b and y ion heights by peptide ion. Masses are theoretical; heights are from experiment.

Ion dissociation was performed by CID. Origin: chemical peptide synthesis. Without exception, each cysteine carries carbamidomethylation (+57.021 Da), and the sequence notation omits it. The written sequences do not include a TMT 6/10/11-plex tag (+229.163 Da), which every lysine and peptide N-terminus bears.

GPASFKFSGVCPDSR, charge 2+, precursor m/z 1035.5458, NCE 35
377.178	20	y3
455.282	40	b3
474.231	80	y4
542.314	60	b4
634.261	100	y5
640.874	30	b8^2
669.385	20	b9^2
689.382	70	b5
691.358	20	y10^2
718.919	30	b10^2
733.330	50	y6
790.351	130	y7
798.934	90	b11^2
808.409	30	y12^2
843.927	60	y13^2
847.460	30	b12^2
877.383	170	y8
892.454	150	y14^2
904.974	270	b13^2
948.490	120	b14^2
1024.452	80	y9
1046.640	80	b6
1193.708	100	b7
1280.740	120	b8
1337.762	30	b9
1381.710	110	y10
1436.830	120	b10
1528.778	80	y11
1596.861	130	b11
1615.810	50	y12
1693.914	20	b12
1783.900	60	y14
1808.941	999	b13
1895.973	90	b14

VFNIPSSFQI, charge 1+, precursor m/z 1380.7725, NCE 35
476.307	70	b2
590.350	529	b3
678.346	200	y6
703.434	999	b4
791.430	40	y7
800.487	20	b5
887.519	70	b6
905.473	10	y8
974.551	150	b7
1052.541	40	y9
1121.619	260	b8
1249.678	470	b9

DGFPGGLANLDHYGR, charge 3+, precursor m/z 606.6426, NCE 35
175.119	40	y1
232.140	50	y2
266.635	130	y4^2
324.148	20	y5^2
345.197	60	b1
380.690	270	y6^2
395.204	190	y3
402.219	30	b2
437.712	240	y7^2
473.230	190	y8^2
529.773	40	y9^2
532.263	290	y4
549.287	380	b3
558.283	40	y10^2
586.794	370	y11^2
635.320	130	y12^2
646.340	20	b4
647.290	420	y5
703.361	90	b5
712.362	150	b12^2
737.365	30	y14^2
760.383	999	b6
793.894	120	b13^2
822.404	70	b14^2
873.467	220	b7
874.417	410	y7
944.504	120	b8
945.454	290	y8
1058.547	150	b9
1171.631	40	b10
1172.581	20	y11
1269.633	10	y12
1286.658	40	b11

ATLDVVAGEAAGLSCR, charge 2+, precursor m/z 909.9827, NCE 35
301.207	100	b1
335.150	10	y2
402.255	130	b2
422.182	30	y3
460.716	30	y9^2
515.339	110	b3
535.266	20	y4
592.287	90	y5
630.366	999	b4
663.324	110	y6
709.359	10	y14^2
729.434	380	b5
734.361	340	y7
828.503	400	b6
863.404	70	y8
899.540	150	b7
920.425	270	y9
956.561	80	b8
991.463	410	y10
1085.604	200	b9
1090.531	330	y11
1156.641	100	b10
1189.599	809	y12
1227.678	100	b11
1284.700	60	b12
1304.626	230	y13
1397.784	70	b13
1417.710	110	y14
1484.816	20	b14
1518.758	190	y15
1644.846	40	b15

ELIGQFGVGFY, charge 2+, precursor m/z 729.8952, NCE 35
329.150	106	y2
359.213	21	b1
386.171	319	y3
472.297	85	b2
485.239	64	y4
542.261	191	y5
585.381	298	b3
642.402	43	b4
689.329	276	y6
770.461	383	b5
874.409	234	y8
917.529	404	b6
974.551	191	b7
987.493	64	y9
1073.619	999	b8
1130.641	553	b9

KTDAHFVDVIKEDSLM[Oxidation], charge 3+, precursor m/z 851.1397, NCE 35
402.255	392	b3^2
437.774	36	b4^2
506.303	392	b5^2
579.837	500	b6^2
587.428	71	b1
629.371	428	b7^2
647.842	285	y9^2
686.885	999	b8^2
688.476	178	b2
697.376	71	y10^2
736.419	606	b9^2
770.910	36	y11^2
792.961	392	b10^2
803.503	428	b3
839.440	71	y12^2
874.540	178	b4
874.958	71	y13^2
967.497	214	y6
971.590	214	b11^2
1011.599	71	b5
1036.111	107	b12^2
1080.581	250	y7
1093.625	214	b13^2
1137.141	71	b14^2
1158.667	36	b6
1179.649	178	y8
1193.683	178	b15^2
1294.676	143	y9
1393.745	107	y10
1540.813	36	y11

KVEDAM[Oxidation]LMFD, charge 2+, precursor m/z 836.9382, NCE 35
281.113	20	y2
501.305	90	b5^2
525.238	20	y4
574.823	360	b6^2
587.428	50	b1
631.365	849	b7^2
672.273	30	y5
686.497	30	b2
696.885	999	b8^2
743.310	40	y6
770.419	579	b9^2
815.539	120	b3
930.566	210	b4
1001.603	50	b5
1148.639	60	b6
1261.723	40	b7
1392.763	20	b8